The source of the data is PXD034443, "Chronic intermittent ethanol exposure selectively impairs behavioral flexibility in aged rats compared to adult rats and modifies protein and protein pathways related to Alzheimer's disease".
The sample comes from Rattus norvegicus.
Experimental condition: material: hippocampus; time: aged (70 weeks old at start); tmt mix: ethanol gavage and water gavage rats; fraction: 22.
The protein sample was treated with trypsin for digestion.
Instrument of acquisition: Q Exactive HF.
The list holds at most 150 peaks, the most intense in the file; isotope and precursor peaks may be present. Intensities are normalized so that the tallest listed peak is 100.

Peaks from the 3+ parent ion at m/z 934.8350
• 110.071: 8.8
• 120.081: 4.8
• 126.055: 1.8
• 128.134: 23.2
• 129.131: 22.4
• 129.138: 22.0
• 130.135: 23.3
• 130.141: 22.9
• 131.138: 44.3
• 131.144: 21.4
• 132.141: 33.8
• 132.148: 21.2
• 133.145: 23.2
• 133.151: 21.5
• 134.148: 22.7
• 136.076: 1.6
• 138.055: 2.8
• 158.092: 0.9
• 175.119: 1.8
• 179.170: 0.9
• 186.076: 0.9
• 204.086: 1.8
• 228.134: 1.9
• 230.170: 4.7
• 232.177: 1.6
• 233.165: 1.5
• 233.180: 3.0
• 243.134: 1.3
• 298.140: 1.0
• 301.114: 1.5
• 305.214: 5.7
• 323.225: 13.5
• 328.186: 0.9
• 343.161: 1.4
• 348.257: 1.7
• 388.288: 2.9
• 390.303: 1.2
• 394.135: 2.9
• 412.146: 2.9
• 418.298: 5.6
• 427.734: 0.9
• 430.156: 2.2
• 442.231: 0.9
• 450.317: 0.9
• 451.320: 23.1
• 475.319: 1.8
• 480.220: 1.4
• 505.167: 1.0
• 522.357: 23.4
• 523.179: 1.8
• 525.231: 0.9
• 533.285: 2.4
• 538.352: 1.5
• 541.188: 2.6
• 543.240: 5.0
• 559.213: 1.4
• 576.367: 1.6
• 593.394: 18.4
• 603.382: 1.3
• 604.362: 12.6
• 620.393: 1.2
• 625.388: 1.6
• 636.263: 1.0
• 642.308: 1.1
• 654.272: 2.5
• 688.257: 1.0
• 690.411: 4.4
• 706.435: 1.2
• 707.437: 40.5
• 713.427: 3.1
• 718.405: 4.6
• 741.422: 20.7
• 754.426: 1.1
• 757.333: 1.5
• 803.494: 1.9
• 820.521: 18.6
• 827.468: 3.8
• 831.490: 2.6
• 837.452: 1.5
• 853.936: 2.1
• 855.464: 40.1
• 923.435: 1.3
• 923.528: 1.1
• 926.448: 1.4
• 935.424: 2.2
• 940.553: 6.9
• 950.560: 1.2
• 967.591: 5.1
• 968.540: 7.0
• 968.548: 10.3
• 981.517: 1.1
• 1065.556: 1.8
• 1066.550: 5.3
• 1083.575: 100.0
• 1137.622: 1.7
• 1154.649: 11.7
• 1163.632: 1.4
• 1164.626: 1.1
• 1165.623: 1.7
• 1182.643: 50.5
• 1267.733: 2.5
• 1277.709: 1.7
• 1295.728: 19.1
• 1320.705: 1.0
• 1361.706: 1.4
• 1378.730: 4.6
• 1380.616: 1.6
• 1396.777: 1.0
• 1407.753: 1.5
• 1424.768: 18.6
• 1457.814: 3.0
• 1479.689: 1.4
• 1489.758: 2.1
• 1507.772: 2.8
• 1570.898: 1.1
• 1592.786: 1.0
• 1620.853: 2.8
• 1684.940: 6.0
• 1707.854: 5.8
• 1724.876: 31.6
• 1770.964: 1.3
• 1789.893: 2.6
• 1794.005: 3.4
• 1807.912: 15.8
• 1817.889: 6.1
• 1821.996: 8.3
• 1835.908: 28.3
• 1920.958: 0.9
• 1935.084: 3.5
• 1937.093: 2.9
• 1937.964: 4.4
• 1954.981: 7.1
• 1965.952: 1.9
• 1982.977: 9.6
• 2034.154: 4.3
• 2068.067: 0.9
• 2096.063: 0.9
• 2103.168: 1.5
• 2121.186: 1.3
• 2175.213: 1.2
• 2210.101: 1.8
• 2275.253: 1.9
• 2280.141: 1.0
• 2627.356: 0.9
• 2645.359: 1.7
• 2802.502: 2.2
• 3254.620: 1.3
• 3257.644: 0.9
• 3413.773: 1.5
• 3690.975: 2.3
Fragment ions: 451.320: y1 +K[+304.2071]; 522.357: y2 +A; 593.394: y3 +A; 707.437: y4 +N; 820.521: y5 +I; 967.591: y6 +F; 1378.730: y10; 1507.772: y11 +E; 1620.853: y12 +L; 418.298: b1 +[+304.2071]-L; 475.319: b2 +G; 604.362: b3 +E; 741.422: b4 +H; 855.464: b5 +N; 968.548: b6 +I; 1083.575: b7 +D; 1182.643: b8 +V; 1295.728: b9 +L; 1424.768: b10 +E; 1707.854: b13 +GN[-17.0265]E; 1835.908: b14 +Q; 1982.977: b15 +F; 2096.063: b16 +I; 2210.101: b17 +N; 690.411: y4-NH3; 803.494: y5-NH3; 950.560: y6-NH3; 1361.706: y10-NH3; 1489.758: y11-H2O; 837.452: b5-H2O; 1065.556: b7-H2O; 1066.550: b7-NH3; 533.285: b7-H2O++; 1165.623: b8-NH3; 1277.709: b9-H2O; 1407.753: b10-NH3; 1817.889: b14-H2O; 1965.952: b15-NH3; 390.303: a1; 576.367: a3; 713.427: a4; 827.468: a5; 940.553: a6; 1154.649: a8; 1267.733: a9; 1396.777: a10; 1807.912: a14; 1954.981: a15; 2068.067: a16; 2802.502: precursor; 228.134: NI internal; 243.134: LE internal; 328.186: IDV internal; 343.161: NID internal; 412.146: GN[-17.0265]EQ internal; 442.231: NIDV internal; 480.220: HNID internal; 110.071: imm H; 120.081: imm F; 305.214: whole tag; 128.134: tag reporter; 129.131: tag reporter; 129.138: tag reporter; 130.135: tag reporter; 130.141: tag reporter; 131.138: tag reporter; 131.144: tag reporter; 132.141: tag reporter; 132.148: tag reporter; 133.145: tag reporter; 133.151: tag reporter; 134.148: tag reporter
Interpretation: [+304.2071]-LGEHNIDVLEGN[-17.0265]EQFINAAK[+304.2071] [about even]; else [+304.2071]-LGEHNIDVLEGNEQ[-17.0265]FINAAK[+304.2071] [less likely]
The doubt is over which residue is modified.
Observed mass: 2801.483 Da